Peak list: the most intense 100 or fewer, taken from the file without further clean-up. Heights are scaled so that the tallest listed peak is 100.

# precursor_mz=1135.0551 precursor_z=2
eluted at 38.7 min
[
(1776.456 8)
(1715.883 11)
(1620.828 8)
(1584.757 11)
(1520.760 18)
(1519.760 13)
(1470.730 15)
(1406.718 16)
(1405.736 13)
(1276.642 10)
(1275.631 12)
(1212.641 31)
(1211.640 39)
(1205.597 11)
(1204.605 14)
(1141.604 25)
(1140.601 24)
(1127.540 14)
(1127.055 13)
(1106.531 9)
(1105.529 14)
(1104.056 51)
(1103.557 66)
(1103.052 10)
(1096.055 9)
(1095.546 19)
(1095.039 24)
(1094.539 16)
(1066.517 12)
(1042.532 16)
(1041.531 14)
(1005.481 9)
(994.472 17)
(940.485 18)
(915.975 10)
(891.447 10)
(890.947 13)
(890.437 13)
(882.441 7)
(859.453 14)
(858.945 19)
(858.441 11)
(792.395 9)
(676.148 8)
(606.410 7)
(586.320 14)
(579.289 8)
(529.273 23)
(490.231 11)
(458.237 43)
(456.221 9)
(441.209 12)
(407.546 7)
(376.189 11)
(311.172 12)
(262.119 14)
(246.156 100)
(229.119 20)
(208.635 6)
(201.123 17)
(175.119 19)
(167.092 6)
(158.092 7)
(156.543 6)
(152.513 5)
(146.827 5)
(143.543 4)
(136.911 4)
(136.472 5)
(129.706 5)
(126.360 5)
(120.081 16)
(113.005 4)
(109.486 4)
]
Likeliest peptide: DIFNPVNH[Carbamidomethyl]AVTSQM[Oxidation]IAPDAR
Confidence: 0.70
Neutral mass: 2268.096 Da
Annotated peaks: [(175.12, "y1"), (246.16, "y2"), (458.24, "y4"), (529.27, "y5"), (1105.53, "y10"), (1204.61, "y11"), (1275.63, "y12"), (792.40, "y14 2+"), (890.44, "y16 2+"), (229.12, "b2"), (376.19, "b3"), (490.23, "b4"), (994.47, "b8"), (158.09, "y1-NH3"), (441.21, "y4-NH3"), (940.49, "y9-CH4SO"), (1041.53, "y10-CH4SO"), (1140.60, "y11-CH4SO"), (1211.64, "y12-CH4SO"), (1519.76, "y14-CH4SO"), (1715.88, "y16-CH4SO"), (858.44, "y16-CH4SO 2+"), (201.12, "a2"), (1103.05, "p-CH4SO 2+"), (311.17, "int. NPV"), (120.08, "immonium F"), (858.95, "y16-CH4SO 2+ isotope"), (859.45, "y16-CH4SO 2+ 2nd isotope"), (890.95, "y16 2+ isotope"), (891.45, "y16 2+ 2nd isotope"), (1042.53, "y10-CH4SO isotope"), (1106.53, "y10 isotope"), (1141.60, "y11-CH4SO isotope"), (1212.64, "y12-CH4SO isotope"), (1276.64, "y12 isotope"), (1520.76, "y14-CH4SO isotope")]

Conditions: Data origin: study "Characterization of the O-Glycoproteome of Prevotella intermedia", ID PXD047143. The sample derives from Prevotella intermedia ATCC 25611 = DSM 20706. Cleaved with trypsin. Note that the instrument was Orbitrap Fusion Lumos.